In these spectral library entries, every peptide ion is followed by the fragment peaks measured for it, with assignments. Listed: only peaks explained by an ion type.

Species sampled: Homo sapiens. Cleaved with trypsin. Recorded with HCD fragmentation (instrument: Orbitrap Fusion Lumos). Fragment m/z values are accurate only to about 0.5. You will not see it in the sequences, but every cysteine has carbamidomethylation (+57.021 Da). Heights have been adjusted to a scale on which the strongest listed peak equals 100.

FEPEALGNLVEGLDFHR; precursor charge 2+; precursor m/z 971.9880
175.08 31 y1
249.12 21 a2
277.07 23 b2
459.17 67 y3
460.25 19 y3 iso1
574.17 44 y4 or b5
659.30 12 a6
744.30 66 y6 or b7
833.85 27 y15++
855.28 17 y7-H2O
873.36 64 y7
874.39 31 y7 iso1
954.35 19 b9-NH3
955.36 21 y8-NH3
1085.47 23 y9
1086.57 16 y9 iso1
1199.54 23 y10 or b11
1239.56 16 b12-NH3 or y11-NH3
1256.56 100 y11
1257.53 72 y11 iso1
1369.61 27 y12 or b13
1440.71 31 y13
1441.74 24 y13 iso1
Estimated confidence: very high, 99%

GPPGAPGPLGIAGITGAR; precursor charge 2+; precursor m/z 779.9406
155.05 14 b2
175.14 13 y1
252.08 6 b3
352.11 16 a5
380.17 39 b5
381.11 9 b5 iso1
574.24 8 y6
590.27 20 y13++
645.23 13 y7
751.34 10 y17++
758.35 7 y8
815.40 13 y9
816.40 8 y9 iso1
1025.61 17 y11
1082.55 10 y12
1179.64 100 y13
1180.63 52 y13 iso1
1307.74 9 y15
1308.65 7 y15 iso1
1404.75 36 y16
1405.73 28 y16 iso1
Estimated confidence: very high, 99%